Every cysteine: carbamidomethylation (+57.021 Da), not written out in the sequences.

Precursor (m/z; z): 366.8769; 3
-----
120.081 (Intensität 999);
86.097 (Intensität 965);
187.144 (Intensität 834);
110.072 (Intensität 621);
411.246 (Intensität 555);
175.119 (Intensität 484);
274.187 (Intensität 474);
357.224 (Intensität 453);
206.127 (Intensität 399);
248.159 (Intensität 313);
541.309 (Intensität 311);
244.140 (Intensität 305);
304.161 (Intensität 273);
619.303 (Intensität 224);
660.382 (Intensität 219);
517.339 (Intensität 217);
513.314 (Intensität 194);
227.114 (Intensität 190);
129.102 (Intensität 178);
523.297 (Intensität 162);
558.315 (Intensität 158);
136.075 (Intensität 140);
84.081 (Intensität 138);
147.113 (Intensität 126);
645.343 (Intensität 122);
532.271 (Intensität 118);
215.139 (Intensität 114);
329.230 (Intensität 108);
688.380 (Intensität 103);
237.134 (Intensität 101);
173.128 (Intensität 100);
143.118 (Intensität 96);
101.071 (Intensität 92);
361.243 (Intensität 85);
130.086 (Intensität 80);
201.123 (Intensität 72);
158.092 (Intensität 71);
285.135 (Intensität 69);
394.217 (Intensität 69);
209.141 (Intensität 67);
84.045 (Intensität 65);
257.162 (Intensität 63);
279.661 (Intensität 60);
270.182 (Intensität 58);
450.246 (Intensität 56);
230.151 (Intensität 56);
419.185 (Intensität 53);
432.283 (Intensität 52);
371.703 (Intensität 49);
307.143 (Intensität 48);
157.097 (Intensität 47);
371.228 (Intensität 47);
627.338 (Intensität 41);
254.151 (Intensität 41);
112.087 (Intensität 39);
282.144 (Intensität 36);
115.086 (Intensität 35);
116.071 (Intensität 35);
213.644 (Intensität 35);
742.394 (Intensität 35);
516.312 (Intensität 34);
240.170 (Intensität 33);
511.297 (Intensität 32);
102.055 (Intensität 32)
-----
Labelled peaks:
* 175.119 = y1 +R
* 274.187 = y2 +V
* 411.246 = y3 +H
* 206.127 = y3++
* 558.315 = y4 +F
* 279.661 = y4++
* 645.343 = y5 +S
* 742.394 = y6 +P
* 371.703 = y6++
* 244.140 = b2 +SR
* 357.224 = b3 +L
* 541.309 = b5 +PS
* 688.380 = b6 +F
* 158.092 = y1-NH3
* 257.162 = y2-NH3
* 394.217 = y3-NH3
* 627.338 = y5-H2O
* 227.114 = b2-NH3
* 523.297 = b5-H2O
* 329.230 = a3
* 513.314 = a5
* 660.382 = a6
* 209.141 = int HV-CO
* 237.134 = int HV
* 285.135 = int FH
* 86.097 = imm. L/I
* 110.072 = imm. H
* 112.087 = imm. R-NH3
* 120.081 = imm. F
Peptide call: SRLPSFHVR
How sure: 99%
PTMs: none; Elemental formula: C49H79N17O12; Theoretical neutral mass: 1097.6094 Da; Share of listed intensity explained: 65%; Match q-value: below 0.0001; Species: Dreissena polymorpha; Residues the ladder does not order: S1-R2

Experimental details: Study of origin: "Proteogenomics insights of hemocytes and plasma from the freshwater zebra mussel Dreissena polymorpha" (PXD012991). Origin (species): Dreissena polymorpha. Enzymatic digestion was performed using trypsin. Which instrument? Q Exactive.